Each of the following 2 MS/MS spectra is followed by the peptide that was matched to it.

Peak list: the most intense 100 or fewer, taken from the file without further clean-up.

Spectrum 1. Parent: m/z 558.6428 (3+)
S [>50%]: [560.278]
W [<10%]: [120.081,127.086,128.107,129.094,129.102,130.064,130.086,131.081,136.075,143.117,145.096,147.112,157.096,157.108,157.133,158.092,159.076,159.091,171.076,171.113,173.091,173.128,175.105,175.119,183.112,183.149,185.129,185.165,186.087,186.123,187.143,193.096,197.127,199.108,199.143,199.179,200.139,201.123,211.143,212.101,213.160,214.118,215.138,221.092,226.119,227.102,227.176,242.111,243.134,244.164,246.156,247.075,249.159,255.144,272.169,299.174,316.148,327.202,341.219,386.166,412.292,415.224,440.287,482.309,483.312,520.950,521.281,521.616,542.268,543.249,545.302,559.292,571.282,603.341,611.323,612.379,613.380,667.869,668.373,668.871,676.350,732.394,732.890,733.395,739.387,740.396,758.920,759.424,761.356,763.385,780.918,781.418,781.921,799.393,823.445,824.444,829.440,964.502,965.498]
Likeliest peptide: LPELTRPQPC(+57.02)PLPR
Confidence: 90%
Other possibilities: -
Modifications: carbamidomethylation on C10; Theoretical neutral mass: 1672.9083 Da; Error: -1.0 ppm; Cleavages seen: 9 of 13; Protein: Docking protein 3 (DOK3, Q7L591)
Identified fragments: y1-H2O at 157.108, y1-NH3 at 158.092, y1 at 175.119, a2 at 183.149, b2 at 211.143, y2-NH3 at 255.144, y2 at 272.169, y4 at 482.309, y4 isotope at 483.312, y13+++ at 520.950, y13+++ isotope at 521.281, y13+++ 2nd isotope at 521.616, y10++ at 611.323, y11++ at 667.869, y11++ isotope at 668.373, y11++ 2nd isotope at 668.871, y12++ at 732.394, y12++ isotope at 732.890, y12++ 2nd isotope at 733.395, y6 at 739.387, y6 isotope at 740.396, y13++ at 780.918, y13++ isotope at 781.418, y13++ 2nd isotope at 781.921, y8 at 964.502, y8 isotope at 965.498

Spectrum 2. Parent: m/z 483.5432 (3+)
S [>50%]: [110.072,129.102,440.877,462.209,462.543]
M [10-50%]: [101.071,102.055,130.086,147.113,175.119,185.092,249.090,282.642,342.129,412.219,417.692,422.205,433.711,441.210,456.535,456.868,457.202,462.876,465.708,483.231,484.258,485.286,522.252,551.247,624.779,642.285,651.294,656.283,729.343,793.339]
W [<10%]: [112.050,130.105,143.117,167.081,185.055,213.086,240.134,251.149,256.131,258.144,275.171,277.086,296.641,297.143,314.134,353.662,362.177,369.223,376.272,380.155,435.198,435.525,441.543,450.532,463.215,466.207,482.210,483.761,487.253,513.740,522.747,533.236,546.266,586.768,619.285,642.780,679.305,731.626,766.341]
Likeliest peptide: M(+15.99)EELHNQEM(+15.99)QK
Confidence: 99%
Other possibilities: -
Modifications: oxidation on M1 and oxidation on M9; Theoretical neutral mass: 1447.6072 Da; Error: +0.4 ppm; Cleavages seen: 10 of 10; Protein: Splicing factor, proline- and glutamine-rich (SFPQ, P23246)
Identified fragments: Imm-Q at 101.071, Imm-E at 102.055, Imm-H at 110.072, y1-H2O at 129.102, y1-NH3 at 130.086, y1-H2O isotope at 130.105, y1 at 147.113, b2-CH4SO at 213.086, a2 at 249.090, y2-NH3 at 258.144, y2 at 275.171, b2 at 277.086, b3-CH4SO at 342.129, y3 at 422.205, y7-CH4SO++ at 433.711, p-CH4SO+++ at 462.209, p-CH4SO+++ isotope at 462.543, p-CH4SO+++ 2nd isotope at 462.876, p-CH4SO+++ 3rd isotope at 463.215, y7++ at 465.708, y7++ isotope at 466.207, y4-CH4SO at 487.253, y8-NH3++ at 513.740, y8++ at 522.252, y4-H2O at 533.236, y4 at 551.247, y9++ at 586.768, y10-H2O++ at 642.285, y10++ at 651.294, b5 at 656.283, y5 at 679.305, y6 at 793.339

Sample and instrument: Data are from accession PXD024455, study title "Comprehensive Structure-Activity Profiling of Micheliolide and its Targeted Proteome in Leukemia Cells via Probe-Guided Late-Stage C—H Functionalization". This one is from Homo sapiens. Recorded for this sample: strain: M9-ENL1; material: cell lysate; extract: neutravidin pull-down with biotinylated micheliolide probe. Proteins were cut into peptides with trypsin. The fragmentation method was HCD, and the measurements were made on Q Exactive Plus.